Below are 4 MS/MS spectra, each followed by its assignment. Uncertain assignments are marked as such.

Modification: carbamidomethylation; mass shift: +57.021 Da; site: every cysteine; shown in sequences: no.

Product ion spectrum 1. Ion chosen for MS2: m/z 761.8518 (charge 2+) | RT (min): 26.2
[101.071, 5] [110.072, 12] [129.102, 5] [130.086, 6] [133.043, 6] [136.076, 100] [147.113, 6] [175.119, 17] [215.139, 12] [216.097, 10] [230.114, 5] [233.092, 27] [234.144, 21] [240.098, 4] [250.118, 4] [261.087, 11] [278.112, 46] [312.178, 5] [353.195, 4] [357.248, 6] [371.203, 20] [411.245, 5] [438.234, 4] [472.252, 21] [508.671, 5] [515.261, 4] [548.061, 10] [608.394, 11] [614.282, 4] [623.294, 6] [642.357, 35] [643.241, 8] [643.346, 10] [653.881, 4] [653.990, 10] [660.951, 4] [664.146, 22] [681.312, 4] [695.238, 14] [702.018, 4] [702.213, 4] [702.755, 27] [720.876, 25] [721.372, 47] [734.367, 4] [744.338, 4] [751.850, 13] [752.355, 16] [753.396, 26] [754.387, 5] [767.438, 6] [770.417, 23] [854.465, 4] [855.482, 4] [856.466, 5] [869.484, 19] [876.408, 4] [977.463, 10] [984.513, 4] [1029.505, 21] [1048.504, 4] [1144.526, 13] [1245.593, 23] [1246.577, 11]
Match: YNTDCVQGLTHSK 0.99
Molecular formula: C63H99N19O23S; Backbone bonds with an ion: 10 of 12; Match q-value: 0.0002; Taxon: Mus musculus
Ion assignments: [(147.113, "y1"), (234.144, "y2"), (371.203, "y3"), (472.252, "y4"), (642.357, "y6"), (770.417, "y7"), (869.484, "y8"), (1029.505, "y9"), (515.261, "y9++"), (1144.526, "y10"), (1245.593, "y11"), (623.294, "y11++"), (278.112, "b2"), (129.102, "y1-H2O"), (130.086, "y1-NH3"), (353.195, "y3-H2O"), (753.396, "y7-NH3"), (261.087, "b2-NH3"), (250.118, "a2"), (215.139, "LT internal"), (216.097, "NT internal"), (101.071, "imm. Q"), (110.072, "imm. H"), (133.043, "imm. C(cam)"), (136.076, "imm. Y")]

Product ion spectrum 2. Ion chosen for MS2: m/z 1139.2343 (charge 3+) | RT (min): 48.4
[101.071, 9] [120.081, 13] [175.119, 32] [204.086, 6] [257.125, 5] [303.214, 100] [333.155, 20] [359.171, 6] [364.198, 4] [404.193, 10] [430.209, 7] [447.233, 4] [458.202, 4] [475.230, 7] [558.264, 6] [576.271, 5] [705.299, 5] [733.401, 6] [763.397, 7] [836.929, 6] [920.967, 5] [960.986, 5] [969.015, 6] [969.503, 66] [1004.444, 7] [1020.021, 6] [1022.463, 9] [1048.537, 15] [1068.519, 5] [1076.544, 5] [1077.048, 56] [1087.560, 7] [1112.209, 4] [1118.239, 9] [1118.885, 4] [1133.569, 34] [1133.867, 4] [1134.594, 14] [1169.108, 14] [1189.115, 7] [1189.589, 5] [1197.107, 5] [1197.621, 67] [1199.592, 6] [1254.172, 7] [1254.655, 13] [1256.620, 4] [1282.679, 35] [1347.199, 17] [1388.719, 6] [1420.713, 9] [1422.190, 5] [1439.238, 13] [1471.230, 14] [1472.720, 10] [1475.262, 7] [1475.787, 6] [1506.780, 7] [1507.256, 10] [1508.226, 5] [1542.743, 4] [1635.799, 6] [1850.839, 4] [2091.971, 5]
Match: FGQAATM(ox)EGIGAIGGTPPAFNRPAPGAEFAPNKR picked at isotope +1 0.90
Molecular formula: C151H232N44O45S; Backbone bonds with an ion: 10 of 33
Ion assignments: [(175.119, "y1"), (303.214, "y2"), (1254.655, "y12"), (969.015, "y18++"), (1076.544, "y21++"), (333.155, "b3"), (404.193, "b4"), (475.230, "b5"), (576.271, "b6"), (1022.463, "b10"), (1506.780, "y14-H2O"), (458.202, "b5-NH3"), (558.264, "b6-H2O"), (705.299, "b7-H2O"), (1004.444, "b10-H2O"), (1256.620, "b14-CH4SO"), (447.233, "a5"), (257.125, "GQA internal"), (430.209, "PAFN internal"), (101.071, "imm. Q"), (120.081, "imm. F"), (1077.048, "y21++ isotope")]

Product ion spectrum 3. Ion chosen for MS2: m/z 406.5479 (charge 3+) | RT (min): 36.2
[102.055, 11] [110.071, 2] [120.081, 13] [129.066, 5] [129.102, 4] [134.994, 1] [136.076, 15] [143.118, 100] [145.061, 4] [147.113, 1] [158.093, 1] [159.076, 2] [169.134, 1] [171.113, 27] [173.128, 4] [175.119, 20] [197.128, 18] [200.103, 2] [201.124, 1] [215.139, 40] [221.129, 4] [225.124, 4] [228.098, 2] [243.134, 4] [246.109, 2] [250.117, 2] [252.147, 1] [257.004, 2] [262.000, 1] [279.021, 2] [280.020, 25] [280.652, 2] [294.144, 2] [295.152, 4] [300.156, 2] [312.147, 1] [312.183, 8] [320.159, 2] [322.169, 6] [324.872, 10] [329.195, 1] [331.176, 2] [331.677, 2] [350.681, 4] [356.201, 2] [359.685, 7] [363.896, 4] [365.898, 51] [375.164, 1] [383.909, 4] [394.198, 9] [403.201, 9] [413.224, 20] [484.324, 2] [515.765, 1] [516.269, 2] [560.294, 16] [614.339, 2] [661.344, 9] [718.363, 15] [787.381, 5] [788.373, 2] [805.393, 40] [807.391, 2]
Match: GLEISGTFTHR 0.99
Molecular formula: C53H84N16O17; Backbone bonds with an ion: 9 of 10; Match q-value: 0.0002; Taxon: Mus musculus
Ion assignments: [(175.119, "y1"), (312.183, "y2"), (413.224, "y3"), (560.294, "y4"), (280.652, "y4++"), (661.344, "y5"), (331.176, "y5++"), (718.363, "y6"), (359.685, "y6++"), (403.201, "y7++"), (171.113, "b2"), (300.156, "b3"), (158.093, "y1-NH3"), (295.152, "y2-NH3"), (322.169, "y5-H2O++"), (350.681, "y6-H2O++"), (787.381, "y7-H2O"), (788.373, "y7-NH3"), (394.198, "y7-H2O++"), (143.118, "a2"), (145.061, "SG internal"), (159.076, "GT internal"), (173.128, "IS-CO internal"), (201.124, "IS internal"), (215.139, "LE-CO internal"), (225.124, "LE-H2O internal"), (228.098, "SGT-H2O internal"), (243.134, "LE internal"), (246.109, "SGT internal"), (102.055, "imm. E"), (110.071, "imm. H"), (120.081, "imm. F")]

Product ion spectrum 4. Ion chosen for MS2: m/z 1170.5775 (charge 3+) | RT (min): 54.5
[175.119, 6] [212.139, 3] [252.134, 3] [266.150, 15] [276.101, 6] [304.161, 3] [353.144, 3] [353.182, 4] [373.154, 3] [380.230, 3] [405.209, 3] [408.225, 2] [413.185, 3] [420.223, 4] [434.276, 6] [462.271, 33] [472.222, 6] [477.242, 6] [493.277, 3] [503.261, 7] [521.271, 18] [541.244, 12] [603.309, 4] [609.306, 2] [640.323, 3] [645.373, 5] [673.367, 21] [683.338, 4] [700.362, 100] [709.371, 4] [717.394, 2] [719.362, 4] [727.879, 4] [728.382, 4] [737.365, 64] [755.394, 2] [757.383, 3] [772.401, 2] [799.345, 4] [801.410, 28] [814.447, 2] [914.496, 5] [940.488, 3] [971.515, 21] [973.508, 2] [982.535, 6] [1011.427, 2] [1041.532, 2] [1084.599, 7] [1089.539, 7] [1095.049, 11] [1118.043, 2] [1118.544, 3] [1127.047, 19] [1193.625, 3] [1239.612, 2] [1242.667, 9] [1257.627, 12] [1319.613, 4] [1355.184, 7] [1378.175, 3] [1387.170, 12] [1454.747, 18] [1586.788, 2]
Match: GAM(ox)PPAPVPPGTPAPPGPATMM(ox)PDGTLGLTPPTTER 0.45 or GAM(ox)PPAPVPPGTPAPPGPATM(ox)MPDGTLGLTPPTTER 0.40
The peaks do not settle the modification site.
Taxon: Mus musculus
Ion assignments (best match): [(175.119, "y1"), (304.161, "y2"), (405.209, "y3"), (603.309, "y5"), (700.362, "y6"), (801.410, "y7"), (914.496, "y8"), (971.515, "y9"), (1084.599, "y10"), (1242.667, "y12"), (1454.747, "y14"), (727.879, "y14++"), (1127.047, "y22++"), (1387.170, "y28++"), (276.101, "b3"), (373.154, "b4"), (541.244, "b6"), (737.365, "b8"), (1089.539, "b12"), (1257.627, "b14"), (683.338, "y6-NH3"), (1095.049, "y22-CH4SO++"), (1118.043, "y22-H2O++"), (1118.544, "y22-NH3++"), (1355.184, "y28-CH4SO++"), (1378.175, "y28-H2O++"), (477.242, "b6-CH4SO"), (673.367, "b8-CH4SO"), (1193.625, "b14-CH4SO"), (1239.612, "b14-H2O"), (709.371, "a8"), (252.134, "PPG internal"), (266.150, "PPA internal"), (353.182, "PPGT internal"), (413.185, "AM(ox)PP internal"), (420.223, "PAPPG internal"), (462.271, "PPAPV internal"), (521.271, "PPGTPA internal"), (728.382, "y14++ isotope")]

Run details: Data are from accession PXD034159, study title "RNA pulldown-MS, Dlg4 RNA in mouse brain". Derived from Mus musculus. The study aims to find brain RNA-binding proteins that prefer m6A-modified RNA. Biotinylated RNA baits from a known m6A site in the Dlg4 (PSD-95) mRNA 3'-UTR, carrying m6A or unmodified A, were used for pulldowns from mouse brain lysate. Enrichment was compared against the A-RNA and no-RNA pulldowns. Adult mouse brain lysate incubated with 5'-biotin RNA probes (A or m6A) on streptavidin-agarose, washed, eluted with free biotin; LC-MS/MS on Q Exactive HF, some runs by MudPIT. Digest: trypsin. Instrument: Q Exactive HF.